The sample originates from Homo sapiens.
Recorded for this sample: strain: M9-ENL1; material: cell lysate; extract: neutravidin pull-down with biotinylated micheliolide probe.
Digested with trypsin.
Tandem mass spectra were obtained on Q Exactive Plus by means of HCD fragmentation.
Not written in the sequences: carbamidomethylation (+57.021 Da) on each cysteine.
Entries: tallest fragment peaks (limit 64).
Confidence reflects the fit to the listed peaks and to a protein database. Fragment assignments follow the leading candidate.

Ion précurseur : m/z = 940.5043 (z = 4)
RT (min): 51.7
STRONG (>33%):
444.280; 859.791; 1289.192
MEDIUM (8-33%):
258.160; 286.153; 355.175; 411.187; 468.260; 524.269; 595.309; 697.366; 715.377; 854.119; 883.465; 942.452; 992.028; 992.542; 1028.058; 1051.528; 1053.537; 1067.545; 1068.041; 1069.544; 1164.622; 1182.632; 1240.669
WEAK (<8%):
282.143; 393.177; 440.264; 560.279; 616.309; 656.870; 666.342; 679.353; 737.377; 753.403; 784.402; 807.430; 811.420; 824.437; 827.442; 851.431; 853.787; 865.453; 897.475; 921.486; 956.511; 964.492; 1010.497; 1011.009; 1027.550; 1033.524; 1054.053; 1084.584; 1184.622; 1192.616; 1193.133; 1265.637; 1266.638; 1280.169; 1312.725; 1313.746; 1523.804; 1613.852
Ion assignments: 444.280 (y4), 1312.725 (y11), 656.870 (y11++), 1613.852 (y14), 807.430 (y14++), 956.511 (y17++), 992.028 (y18++), 1027.550 (y19++), 1240.669 (y23++), 827.442 (y23+++), 1289.192 (y24++), 859.791 (y24+++), 897.475 (y25+++), 286.153 (b2), 715.377 (b7), 883.465 (b9), 1069.544 (b10), 1182.632 (b11), 1280.169 (y24-H2O++), 697.366 (b7-H2O), 865.453 (b9-H2O), 1051.528 (b10-H2O), 1164.622 (b11-H2O), 258.160 (a2), 282.143 (internal PPS), 355.175 (internal PAW), 411.187 (internal PPSE), 468.260 (internal LPAW), 524.269 (internal PPSEL), 595.309 (internal PPSELA), 1028.058 (y19++ M+1)
First choice: WVAGSTLPAWIPPSELAAANLSVDTTYRPHIPISK (very likely, 90%)
PTMs: none | Chemical formula: C174H268N44O49 | Theoretical neutral mass: 3757.9832 Da | Protein's organism: Homo sapiens | Observed mass: 3757.988 Da | Stretches of unproven order: W1-V2, A3-L7, P8-A9, P13-L16, A19-L21, S22-D24, T25-I31, P32-K35